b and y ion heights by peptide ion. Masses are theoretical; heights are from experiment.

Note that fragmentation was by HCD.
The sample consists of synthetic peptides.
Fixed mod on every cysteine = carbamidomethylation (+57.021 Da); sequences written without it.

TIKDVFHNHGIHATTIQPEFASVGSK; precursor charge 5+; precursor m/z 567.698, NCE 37
#1 [147.113, 30.6] "y1"
#2 [215.139, 26.5] "b2"
#3 [234.145, 20.9] "y2"
#4 [291.166, 65.2] "y3"
#5 [390.235, 26.5] "y4"
#6 [421.232, 5.3] "b7^2+"
#7 [458.261, 27.3] "b4"
#8 [461.237, 28.9] "y9^2+"
#9 [467.246, 28.5] "b12^3+"
#10 [477.267, 56.0] "y5"
#11 [490.925, 22.0] "b13^3+"
#12 [524.607, 17.7] "b14^3+"
#13 [524.939, 16.9] "y15^3+"
#14 [525.267, 15.7] "y10^2+"
#15 [546.783, 3.4] "b9^2+"
#16 [548.304, 71.3] "y6"
#17 [557.329, 5.4] "b5"
#18 [558.290, 16.0] "b15^3+"
#19 [575.294, 7.0] "b10^2+"
#20 [627.327, 3.9] "y18^3+"
#21 [631.836, 13.1] "b11^2+"
#22 [632.333, 12.8] "y12^2+"
#23 [638.671, 3.9] "b17^3+"
#24 [665.341, 3.1] "y19^3+"
#25 [695.372, 100.0] "y7"
#26 [700.365, 30.7] "b12^2+"
#27 [704.398, 4.6] "b6"
#28 [718.375, 3.0] "y14^2+"
#29 [735.884, 15.6] "b13^2+"
#30 [786.408, 15.5] "b14^2+"
#31 [786.904, 13.4] "y15^2+"
#32 [824.415, 20.4] "y8"
#33 [836.931, 16.9] "b15^2+"
#34 [841.457, 9.0] "b7"
#35 [893.473, 8.7] "b16^2+"
#36 [921.468, 34.9] "y9"
#37 [955.500, 2.9] "b8"
#38 [957.503, 3.5] "b17^2+"
#39 [1049.526, 3.4] "y10"
#40 [1092.558, 4.5] "b9"
#41 [1262.664, 5.6] "b11"

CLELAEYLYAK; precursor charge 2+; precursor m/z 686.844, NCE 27
#1 [147.113, 6.2] "y1"
#2 [218.150, 11.9] "y2"
#3 [274.122, 74.2] "b2"
#4 [381.213, 23.2] "y3"
#5 [403.165, 83.5] "b3"
#6 [494.297, 10.4] "y4"
#7 [516.249, 14.2] "b4"
#8 [587.286, 5.6] "b5"
#9 [657.361, 18.2] "y5"
#10 [716.328, 3.3] "b6"
#11 [786.403, 33.9] "y6"
#12 [857.440, 76.7] "y7"
#13 [879.392, 4.2] "b7"
#14 [970.524, 68.1] "y8"
#15 [1099.567, 100.0] "y9"
#16 [1155.539, 0.6] "b9"
#17 [1212.651, 6.3] "y10"

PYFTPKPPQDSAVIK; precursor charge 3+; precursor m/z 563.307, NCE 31
#1 [147.113, 37.7] "y1"
#2 [260.197, 19.2] "y2"
#3 [261.123, 69.8] "b2"
#4 [359.265, 2.5] "y3"
#5 [408.192, 18.8] "b3"
#6 [416.224, 5.0] "b7^2+"
#7 [429.240, 11.2] "y8^2+"
#8 [477.766, 100.0] "y9^2+"
#9 [509.239, 10.6] "b4"
#10 [517.334, 7.9] "y5"
#11 [541.814, 13.9] "y10^2+"
#12 [586.293, 3.3] "b10^2+"
#13 [590.340, 51.8] "y11^2+"
#14 [632.361, 4.1] "y6"
#15 [640.864, 45.9] "y12^2+"
#16 [665.327, 10.8] "b12^2+"
#17 [714.398, 60.2] "y13^2+"
#18 [734.387, 4.9] "b6"
#19 [760.420, 4.6] "y7"
#20 [795.930, 49.6] "y14^2+"
#21 [857.473, 16.8] "y8"
#22 [954.525, 78.0] "y9"
#23 [1179.673, 11.8] "y11"

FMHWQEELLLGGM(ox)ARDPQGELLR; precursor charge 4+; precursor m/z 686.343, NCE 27
#1 [175.119, 1.1] "y1"
#2 [401.287, 0.9] "y3"
#3 [406.735, 1.5] "y7^2+"
#4 [416.175, 1.6] "b3"
#5 [430.181, 0.7] "b6^2+"
#6 [453.566, 0.5] "y12^3+"
#7 [472.574, 0.9] "y13^3+"
#8 [494.703, 4.9] "b7^2+"
#9 [510.268, 9.6] "y14^3+"
#10 [547.963, 1.0] "y15^3+"
#11 [551.245, 13.9] "b8^2+"
#12 [577.817, 2.9] "y10^2+"
#13 [587.351, 2.8] "y5"
#14 [602.254, 0.8] "b4"
#15 [607.787, 6.7] "b9^2+"
#16 [651.335, 2.5] "y11^2+"
#17 [664.329, 1.3] "b10^2+"
#18 [679.846, 16.2] "y12^2+"
#19 [708.357, 100.0] "y13^2+"
#20 [715.410, 0.5] "y6"
#21 [730.313, 2.4] "b5"
#22 [764.899, 49.1] "y14^2+"
#23 [812.462, 5.8] "y7"
#24 [821.441, 12.4] "y15^2+"
#25 [859.356, 1.9] "b6"
#26 [877.983, 2.4] "y16^2+"
#27 [988.398, 9.1] "b7"
#28 [1101.482, 16.1] "b8"
#29 [1214.566, 9.9] "b9"
#30 [1327.650, 0.5] "b10"

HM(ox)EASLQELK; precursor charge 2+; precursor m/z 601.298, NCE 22
#1 [147.113, 34.3] "y1"
#2 [260.197, 69.3] "y2"
#3 [285.102, 76.7] "b2"
#4 [389.239, 11.7] "y3"
#5 [407.182, 14.4] "b7^2+"
#6 [414.144, 15.6] "b3"
#7 [471.703, 30.8] "b8^2+"
#8 [485.181, 11.6] "b4"
#9 [517.298, 10.2] "y4"
#10 [532.768, 59.6] "y9^2+"
#11 [572.213, 5.8] "b5"
#12 [630.382, 8.6] "y5"
#13 [685.297, 12.5] "b6"
#14 [717.414, 14.1] "y6"
#15 [788.451, 31.8] "y7"
#16 [813.356, 14.3] "b7"
#17 [917.494, 100.0] "y8"
#18 [942.399, 89.3] "b8"
#19 [1055.483, 46.1] "b9"
#20 [1064.529, 73.7] "y9"

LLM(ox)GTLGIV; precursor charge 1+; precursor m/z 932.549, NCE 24
#1 [532.280, 25.8] "b5"
#2 [559.345, 5.2] "y6"
#3 [645.364, 62.2] "b6"
#4 [702.385, 49.0] "b7"
#5 [706.380, 22.2] "y7"
#6 [815.470, 100.0] "b8"

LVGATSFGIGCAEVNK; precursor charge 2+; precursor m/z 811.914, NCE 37
#1 [147.113, 16.0] "y1"
#2 [213.160, 67.5] "b2"
#3 [261.156, 73.1] "y2"
#4 [270.181, 91.2] "b3"
#5 [341.218, 8.8] "b4"
#6 [360.224, 38.2] "y3"
#7 [489.267, 29.1] "y4"
#8 [560.304, 27.2] "y5"
#9 [720.334, 18.7] "y6"
#10 [777.356, 100.0] "y7"
#11 [890.440, 23.5] "y8"
#12 [947.461, 74.2] "y9"
#13 [1094.530, 29.6] "y10"
#14 [1181.562, 26.2] "y11"
#15 [1282.610, 16.4] "y12"
#16 [1353.647, 2.0] "y13"
#17 [1410.668, 16.6] "y14"

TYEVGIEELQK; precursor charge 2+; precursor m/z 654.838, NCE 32
#1 [147.113, 22.2] "y1"
#2 [265.118, 99.8] "b2"
#3 [275.171, 14.8] "y2"
#4 [388.255, 17.4] "y3"
#5 [394.161, 73.4] "b3"
#6 [493.229, 3.0] "b4"
#7 [517.298, 19.0] "y4"
#8 [550.251, 4.8] "b5"
#9 [646.341, 36.2] "y5"
#10 [759.425, 14.2] "y6"
#11 [816.446, 100.0] "y7"
#12 [915.515, 47.6] "y8"
#13 [1044.557, 48.5] "y9"

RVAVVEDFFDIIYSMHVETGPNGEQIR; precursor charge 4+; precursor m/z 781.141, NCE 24
#1 [175.119, 5.9] "y1"
#2 [288.203, 2.0] "y2"
#3 [327.214, 1.3] "b3"
#4 [327.700, 2.0] "b6^2+"
#5 [385.214, 6.7] "b7^2+"
#6 [407.214, 19.0] "y7^2+"
#7 [416.262, 2.5] "y3"
#8 [426.282, 15.7] "b4"
#9 [435.725, 10.1] "y8^2+"
#10 [458.748, 10.9] "b8^2+"
#11 [486.249, 9.1] "y9^2+"
#12 [525.351, 14.7] "b5"
#13 [532.282, 8.6] "b9^2+"
#14 [545.304, 2.2] "y4"
#15 [589.796, 34.8] "b10^2+"
#16 [602.326, 7.6] "y5"
#17 [610.965, 3.2] "y16^3+"
#18 [646.338, 25.0] "b11^2+"
#19 [648.660, 2.7] "y17^3+"
#20 [654.393, 9.8] "b6"
#21 [668.834, 7.9] "y12^2+"
#22 [702.880, 8.8] "b12^2+"
#23 [716.369, 5.6] "y6"
#24 [734.354, 13.5] "y13^2+"
#25 [736.025, 2.8] "y19^3+"
#26 [751.373, 2.5] "b19^3+"
#27 [769.420, 40.0] "b7"
#28 [777.870, 28.2] "y14^2+"
#29 [784.411, 3.1] "b13^2+"
#30 [813.421, 15.5] "y7"
#31 [827.927, 1.4] "b14^2+"
#32 [859.402, 100.0] "y15^2+"
#33 [870.443, 10.4] "y8"
#34 [915.944, 84.7] "y16^2+"
#35 [961.977, 2.5] "b16^2+"
#36 [971.490, 8.7] "y9"
#37 [972.486, 26.0] "y17^2+"
#38 [1011.511, 2.1] "b17^2+"
#39 [1029.999, 43.9] "y18^2+"
#40 [1063.557, 8.2] "b9"
#41 [1076.033, 6.1] "b18^2+"
#42 [1100.533, 7.6] "y10"
#43 [1103.533, 17.7] "y19^2+"
#44 [1126.556, 3.6] "b19^2+"
#45 [1155.067, 4.8] "b20^2+"
#46 [1177.068, 2.0] "y20^2+"
#47 [1178.584, 37.5] "b10"
#48 [1199.601, 3.2] "y11"
#49 [1234.581, 1.9] "y21^2+"
#50 [1291.668, 13.1] "b11"
#51 [1404.752, 1.6] "b12"